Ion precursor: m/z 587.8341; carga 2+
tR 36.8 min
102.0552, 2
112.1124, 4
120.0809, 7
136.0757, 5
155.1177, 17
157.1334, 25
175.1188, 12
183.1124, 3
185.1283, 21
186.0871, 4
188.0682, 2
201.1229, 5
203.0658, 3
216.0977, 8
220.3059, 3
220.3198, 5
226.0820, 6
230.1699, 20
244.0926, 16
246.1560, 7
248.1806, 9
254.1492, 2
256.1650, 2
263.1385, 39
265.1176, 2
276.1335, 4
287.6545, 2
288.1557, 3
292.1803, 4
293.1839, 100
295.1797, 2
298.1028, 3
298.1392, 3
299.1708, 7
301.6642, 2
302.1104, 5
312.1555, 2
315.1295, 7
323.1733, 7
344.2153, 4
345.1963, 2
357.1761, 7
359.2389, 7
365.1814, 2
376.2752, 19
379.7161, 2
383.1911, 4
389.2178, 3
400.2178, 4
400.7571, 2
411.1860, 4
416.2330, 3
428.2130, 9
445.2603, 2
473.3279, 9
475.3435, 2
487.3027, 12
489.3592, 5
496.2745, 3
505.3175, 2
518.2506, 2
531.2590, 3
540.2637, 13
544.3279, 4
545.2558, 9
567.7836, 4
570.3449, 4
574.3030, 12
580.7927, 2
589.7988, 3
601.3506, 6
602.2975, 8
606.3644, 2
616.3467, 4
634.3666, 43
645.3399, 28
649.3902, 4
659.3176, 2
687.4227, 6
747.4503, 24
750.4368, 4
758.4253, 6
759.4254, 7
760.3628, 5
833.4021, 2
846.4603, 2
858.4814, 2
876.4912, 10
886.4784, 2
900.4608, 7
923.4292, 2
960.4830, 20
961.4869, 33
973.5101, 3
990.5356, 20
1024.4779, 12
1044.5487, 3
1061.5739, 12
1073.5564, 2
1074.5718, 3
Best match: IANEIFQLAR, 99%
Share of listed intensity explained: 30%; Backbone bonds with an ion: 9 of 9; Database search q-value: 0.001; Order not shown by the fragments: none
Labelled peaks: imm(E) at 102.0552 | imm(F) at 120.0809 | a2 at 157.1334 | y1 at 175.1188 | b2 at 185.1283 | y2 at 246.1560 | b3 at 299.1708 | internal ANE at 315.1295 | internal NEI at 357.1761 | y3 at 359.2389 | internal IFQ at 389.2178 | a4 at 400.2178 | b4-NH3 at 411.1860 | b4 at 428.2130 | y4 at 487.3027 | y5 at 634.3666 | y6 at 747.4503 | y7-H2O at 858.4814 | y7 at 876.4912 | y8-NH3 at 973.5101 | y8 at 990.5356 | y9-NH3 at 1044.5487 | y9 at 1061.5739

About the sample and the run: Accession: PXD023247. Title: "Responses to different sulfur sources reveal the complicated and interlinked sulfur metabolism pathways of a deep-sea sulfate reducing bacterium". Sample species: Oceanidesulfovibrio marinus. Experimental condition: run type: fraction series; strain: CS1; material: cells. Digestion: trypsin. Spectra were acquired by HCD fragmentation; the instrument was Q Exactive Plus.